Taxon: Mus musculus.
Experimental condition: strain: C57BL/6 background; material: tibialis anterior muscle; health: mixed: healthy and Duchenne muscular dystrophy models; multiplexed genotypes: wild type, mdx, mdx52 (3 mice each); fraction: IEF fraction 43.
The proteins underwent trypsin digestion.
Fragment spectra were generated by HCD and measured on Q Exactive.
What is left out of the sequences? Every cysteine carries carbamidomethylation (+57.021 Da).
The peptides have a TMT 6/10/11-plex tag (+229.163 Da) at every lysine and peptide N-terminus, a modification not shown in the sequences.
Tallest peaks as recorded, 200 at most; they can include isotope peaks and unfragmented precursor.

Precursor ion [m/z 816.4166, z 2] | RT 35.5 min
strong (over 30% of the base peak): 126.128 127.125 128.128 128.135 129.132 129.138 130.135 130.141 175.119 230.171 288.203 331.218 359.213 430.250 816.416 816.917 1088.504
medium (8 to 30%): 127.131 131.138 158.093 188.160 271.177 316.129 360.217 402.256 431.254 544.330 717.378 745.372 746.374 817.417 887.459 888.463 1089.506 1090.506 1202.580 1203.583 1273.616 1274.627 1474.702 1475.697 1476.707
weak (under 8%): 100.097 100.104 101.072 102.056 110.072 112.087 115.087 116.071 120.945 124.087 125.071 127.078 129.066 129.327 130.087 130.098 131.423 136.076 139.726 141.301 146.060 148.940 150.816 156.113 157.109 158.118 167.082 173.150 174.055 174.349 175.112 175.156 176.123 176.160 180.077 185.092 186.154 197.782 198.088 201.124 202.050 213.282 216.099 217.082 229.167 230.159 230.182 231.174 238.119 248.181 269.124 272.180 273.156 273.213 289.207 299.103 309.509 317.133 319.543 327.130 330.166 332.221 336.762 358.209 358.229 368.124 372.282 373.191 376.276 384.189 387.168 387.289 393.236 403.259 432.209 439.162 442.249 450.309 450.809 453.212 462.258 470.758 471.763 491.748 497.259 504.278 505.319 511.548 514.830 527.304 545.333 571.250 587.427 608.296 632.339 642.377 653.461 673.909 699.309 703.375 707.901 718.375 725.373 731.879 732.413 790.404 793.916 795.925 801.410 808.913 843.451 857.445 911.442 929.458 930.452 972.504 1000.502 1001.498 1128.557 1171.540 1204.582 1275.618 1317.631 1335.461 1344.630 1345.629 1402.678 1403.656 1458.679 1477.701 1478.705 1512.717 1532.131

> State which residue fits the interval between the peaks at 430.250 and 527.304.
The residue matching the gap of 97.054 is proline (P), residue mass 97.053.

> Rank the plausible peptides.
EAPW[Dioxidation]PSAQSEIR, 90%

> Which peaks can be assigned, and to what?
101.072  imm. Q
102.056  imm. E
112.087  imm. R-17
126.128  tag reporter
127.125  tag reporter
127.131  tag reporter
128.128  tag reporter
128.135  tag reporter
129.132  tag reporter
129.138  tag reporter
130.135  tag reporter
130.141  tag reporter
131.138  tag reporter
157.109  y1-18
158.093  y1-17
167.082  PS-18 internal
175.119  y1
176.123  y1+i
185.092  PS internal
198.088  QS-18 internal
216.099  QS internal
217.082  SE internal
230.171  intact tag
231.174  intact tag+i
271.177  y2-17
272.180  y2-17+i
288.203  y2
289.207  y2+i
316.129  PW[Dioxidation] internal
317.133  PW[Dioxidation] internal+i
330.166  SEI internal
331.218  a1
332.221  a1+i
359.213  b1
360.217  b1+i
384.189  PSAQ internal
387.168  APW[Dioxidation] internal
402.256  a2
403.259  a2+i
430.250  b2
431.254  b2+i
504.278  y4
527.304  b3
571.250  PW[Dioxidation]PSA internal
632.339  y5
699.309  PW[Dioxidation]PSAQ internal
703.375  y6
717.378  a4
718.375  a4+i
745.372  b4
746.374  b4+i
790.404  y7
816.416  prec(2+)
816.917  prec(2+)+i
817.417  prec(2+)+2i
887.459  y8
888.463  y8+i
911.442  b6-18
929.458  b6
972.504  a7
1000.502  b7
1001.498  b7+i
1088.504  y9-17
1089.506  y9-17+i
1090.506  y9-17+2i
1128.557  b8
1202.580  y10
1203.583  y10+i
1204.582  y10+2i
1273.616  y11
1274.627  y11+i
1344.630  b10
1345.629  b10+i

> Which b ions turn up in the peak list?
b1, b2, b3, b4, b6, b7, b8 and b10.

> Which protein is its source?
GTPase-activating protein and VPS9 domain-containing protein 1 (Gapvd1, Q6PAR5), residues 1351 to 1362.